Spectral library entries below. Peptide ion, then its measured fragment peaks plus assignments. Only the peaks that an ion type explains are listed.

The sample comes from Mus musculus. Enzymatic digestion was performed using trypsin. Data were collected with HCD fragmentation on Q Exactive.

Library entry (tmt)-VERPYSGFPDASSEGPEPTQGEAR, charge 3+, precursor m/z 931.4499
112.0875 ... 5 Imm-R-17
120.0811 ... 25 Imm-F
155.0817 ... 13 internal GP
158.0928 ... 12 y1-17
175.1193 ... 23 y1
187.0714 ... 3 internal DA
199.1076 ... 13 internal PT
213.0872 ... 26 internal PD
227.1028 ... 18 internal PE
230.1703 ... 50 intact tag
246.1562 ... 43 y2
284.1240 ... 15 internal PDA
301.2442 ... 5 a1
329.2395 ... 15 b1
347.7090 ... 4 b4-17(2+)
379.6936 ... 4 y7(2+)
432.2206 ... 12 y4
458.2821 ... 10 b2
509.7809 ... 15 b7(2+)
513.2280 ... 4 internal PTQGE
560.2781 ... 5 y5
583.3138 ... 14 b8(2+)
597.3544 ... 15 b3-17
689.3539 ... 100 b10(2+)
758.3792 ... 67 y7
867.4146 ... 4 b14-18(2+)
876.4243 ... 8 b14(2+)
984.4719 ... 22 y9
1001.5300 ... 17 b7-17
1041.4980 ... 41 y10
1137.6259 ... 12 a8
1138.6288 ... 12 a8 M+1
1148.5940 ... 5 b8-17
1165.6241 ... 12 b8
1170.5314 ... 5 y11
1257.5599 ... 4 y12
1344.5989 ... 4 y13
1377.7001 ... 5 b10
1415.6307 ... 10 y14
Estimated confidence: almost certain